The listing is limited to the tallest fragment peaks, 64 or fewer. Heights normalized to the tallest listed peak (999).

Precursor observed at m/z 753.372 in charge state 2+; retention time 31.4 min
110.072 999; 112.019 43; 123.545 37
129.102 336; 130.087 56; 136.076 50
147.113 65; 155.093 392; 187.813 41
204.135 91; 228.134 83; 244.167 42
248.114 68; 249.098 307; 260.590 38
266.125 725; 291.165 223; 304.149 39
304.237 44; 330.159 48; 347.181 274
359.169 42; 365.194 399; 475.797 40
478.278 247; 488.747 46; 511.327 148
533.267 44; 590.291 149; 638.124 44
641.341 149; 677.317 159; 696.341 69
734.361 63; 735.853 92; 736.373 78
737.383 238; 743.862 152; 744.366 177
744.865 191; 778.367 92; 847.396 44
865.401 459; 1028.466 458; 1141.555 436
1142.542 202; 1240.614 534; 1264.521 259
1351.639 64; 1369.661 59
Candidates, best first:
#1 QHTLIGC(cam)MSFGVR, probability 65%
#2 HQVMKENFSVMR, probability 5%
The fragments do not clearly separate these candidates.
Fragment ions under the best match: immonium H = 110.072, b2-H2O+ = 248.114, b2-NH3+ = 249.098, b2+ = 266.125, y4+ = 478.278, prec-H2O++ = 744.366, prec-NH3++ = 744.865, b9+ = 1028.466, y11+ = 1240.614

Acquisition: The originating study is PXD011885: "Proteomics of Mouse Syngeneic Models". Organism of origin: Mus musculus. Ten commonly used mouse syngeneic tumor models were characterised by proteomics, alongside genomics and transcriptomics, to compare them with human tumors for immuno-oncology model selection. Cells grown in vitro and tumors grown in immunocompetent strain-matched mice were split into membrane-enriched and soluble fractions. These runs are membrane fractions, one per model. Recorded for this sample: strain: EMT6; tumor type: breast cancer; extract: membrane-enriched fraction. Peptides were produced with trypsin as the protease. These are HCD spectra acquired on Q Exactive.